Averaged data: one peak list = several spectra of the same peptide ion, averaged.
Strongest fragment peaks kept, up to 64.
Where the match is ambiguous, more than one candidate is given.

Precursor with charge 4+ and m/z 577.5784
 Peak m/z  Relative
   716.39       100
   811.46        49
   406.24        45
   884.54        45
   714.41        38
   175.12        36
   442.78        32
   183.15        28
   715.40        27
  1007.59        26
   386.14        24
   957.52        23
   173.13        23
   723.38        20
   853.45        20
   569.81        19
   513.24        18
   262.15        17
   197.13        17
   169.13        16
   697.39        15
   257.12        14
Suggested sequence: KAVESLSLELVLTAHPTEITR
Confidence in the match: strong, 90%
Also possible: n/a
Formula: C102H175N27O33; Monoisotopic mass: 2306.2846 Da; Explained intensity: 44%; Bonds covered: 6 of 20; From protein: Phosphoenolpyruvate carboxylase (ppc, P00864); Residues: 124-144; Residues whose order the peaks leave open: K1-S7, L8-E9, L10-V11, L12-A14, P16-T20
Ions assigned: 175.12 (y1 +R), 716.39 (y6), 853.45 (y7 +H), 569.81 (y10++ +LTA), 715.40 (b7), 957.52 (b9 +LE), 697.39 (b7-H2O), 811.46 (b8-NH3)

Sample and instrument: Sampled organism(s): Escherichia coli. These are HCD spectra.